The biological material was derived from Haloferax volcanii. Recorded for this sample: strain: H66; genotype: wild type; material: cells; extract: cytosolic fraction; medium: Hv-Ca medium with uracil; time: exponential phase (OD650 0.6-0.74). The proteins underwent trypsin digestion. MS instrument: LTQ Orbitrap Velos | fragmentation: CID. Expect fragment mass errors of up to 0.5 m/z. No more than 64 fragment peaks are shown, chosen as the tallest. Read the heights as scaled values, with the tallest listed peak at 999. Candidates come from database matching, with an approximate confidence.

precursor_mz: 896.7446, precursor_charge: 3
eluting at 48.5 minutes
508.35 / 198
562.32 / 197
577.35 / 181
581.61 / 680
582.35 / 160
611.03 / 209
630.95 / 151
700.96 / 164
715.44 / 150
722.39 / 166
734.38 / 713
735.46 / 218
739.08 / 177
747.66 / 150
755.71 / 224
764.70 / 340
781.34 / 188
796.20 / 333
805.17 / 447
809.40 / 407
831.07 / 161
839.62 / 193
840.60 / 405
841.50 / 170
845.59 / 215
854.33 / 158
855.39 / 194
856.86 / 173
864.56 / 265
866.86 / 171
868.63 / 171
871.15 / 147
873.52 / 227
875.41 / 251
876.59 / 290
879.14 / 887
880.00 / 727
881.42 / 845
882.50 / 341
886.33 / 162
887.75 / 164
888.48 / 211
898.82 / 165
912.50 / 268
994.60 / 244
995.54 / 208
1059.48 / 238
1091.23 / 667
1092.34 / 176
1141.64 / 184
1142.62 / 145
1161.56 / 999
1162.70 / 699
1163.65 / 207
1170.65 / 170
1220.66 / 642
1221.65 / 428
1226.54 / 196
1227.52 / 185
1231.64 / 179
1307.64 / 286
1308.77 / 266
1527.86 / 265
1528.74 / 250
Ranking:
#1 YLKEDNEDEEYVPEGVEAATPYK - 90%
Modifications: none
Chemical formula: C119H174N26O45
Calculated mass: 2687.2126 Da
Error: -0.2 ppm
Explained intensity: 26%
Bond coverage: 6 of 22
Precursor neutral mass: 2687.212 Da
Ions assigned:
m/z 1161.56: y(11)
m/z 1162.70: y(11) M+1
m/z 581.61: y(11) 2+
m/z 1091.23: b(19) 2+
m/z 805.17: y(21) 3+
m/z 764.70: b(12) 2+
m/z 875.41: b(7)-NH3
m/z 508.35: y(4)
m/z 562.32: y(5)-NH3
m/z 1141.64: b(20) 2+
m/z 898.82: y(16) 2+
m/z 630.95: y(12) 2+